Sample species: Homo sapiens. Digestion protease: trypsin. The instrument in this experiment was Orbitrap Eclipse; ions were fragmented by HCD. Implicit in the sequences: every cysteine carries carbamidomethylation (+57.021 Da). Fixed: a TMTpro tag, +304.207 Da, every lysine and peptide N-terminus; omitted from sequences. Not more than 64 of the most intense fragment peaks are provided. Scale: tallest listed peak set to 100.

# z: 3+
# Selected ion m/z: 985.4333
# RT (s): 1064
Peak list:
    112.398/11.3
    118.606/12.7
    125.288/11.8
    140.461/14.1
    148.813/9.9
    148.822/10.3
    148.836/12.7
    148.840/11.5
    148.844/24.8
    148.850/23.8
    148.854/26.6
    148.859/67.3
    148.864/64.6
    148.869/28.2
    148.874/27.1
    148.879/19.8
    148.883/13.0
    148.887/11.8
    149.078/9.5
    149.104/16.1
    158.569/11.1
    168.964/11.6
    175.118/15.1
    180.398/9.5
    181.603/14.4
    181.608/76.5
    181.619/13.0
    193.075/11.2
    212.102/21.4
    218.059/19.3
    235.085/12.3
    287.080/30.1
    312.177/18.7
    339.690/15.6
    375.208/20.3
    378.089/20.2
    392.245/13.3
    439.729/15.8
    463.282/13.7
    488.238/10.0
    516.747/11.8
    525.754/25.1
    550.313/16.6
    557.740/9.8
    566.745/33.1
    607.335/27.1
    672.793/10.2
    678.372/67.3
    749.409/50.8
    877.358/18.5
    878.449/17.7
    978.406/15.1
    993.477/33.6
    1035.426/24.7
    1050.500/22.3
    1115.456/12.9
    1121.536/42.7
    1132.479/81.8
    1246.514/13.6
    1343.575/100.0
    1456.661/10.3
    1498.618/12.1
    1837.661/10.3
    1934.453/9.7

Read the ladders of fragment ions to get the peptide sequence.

With a charge of 3+, the precursor at m/z 985.4333 amounts to 2953.278 Da as a neutral molecule.

Reading from the C-terminal end, the y series starts at water plus a proton (19.018):
y1 175.118: +156.100 = R
y2 312.177: +137.059 = H
y? 877.358: +565.181 = an open gap
y? 978.406: +101.048 = T
y? 1035.426: +57.020 = G
y? 1132.479: +97.053 = P
y? 1246.514: +114.035 = N
y? 1343.575: +97.061 = P
y? 1456.661: +113.086 = L/I
From the last y ion to the intact peptide (MH+): 1497.62 = an open gap

b series, reading in from the N-terminus, initial value a proton (1.007):
b1 392.245: +391.238 = S with the terminal +304.21
b2 463.282: +71.037 = A
b3 550.313: +87.031 = S
b4 607.335: +57.022 = G
b5 678.372: +71.037 = A
b6 749.409: +71.037 = A
b7 878.449: +129.040 = E
b8 993.477: +115.028 = D
b9 1050.500: +57.023 = G
b10 1121.536: +71.036 = A
b? 1498.618: +377.082 = an open gap

Together the steps give SASGAAEDGA<377.082>LPNPGT<565.181>HR, with each open stretch written as its mass. L = Leu or Ile.

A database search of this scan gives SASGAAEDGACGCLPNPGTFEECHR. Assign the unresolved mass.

C[Carbamidomethyl]GC[Carbamidomethyl] weighs 377.083, for the gap of 377.082.
FEEC[Carbamidomethyl] weighs 565.184, for the gap of 565.181.
Peptide mass: 2953.271 Da (calculated).

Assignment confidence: 99%
Identified fragments: {"175.118": "y_1", "212.102": "PN internal", "218.059": "CG internal", "312.177": "y_2", "378.089": "CGC internal", "392.245": "b_1", "463.282": "b_2", "550.313": "b_3", "557.740": "y_9-H2O^2+", "566.745": "y_9^2+", "607.335": "b_4", "678.372": "b_5", "749.409": "b_6", "877.358": "y_6", "878.449": "b_7", "978.406": "y_7", "993.477": "b_8", "1035.426": "y_8", "1050.500": "b_9", "1115.456": "y_9-NH3", "1121.536": "b_10", "1132.479": "y_9", "1246.514": "y_10", "1343.575": "y_11", "1456.661": "y_12", "1498.618": "b_13"}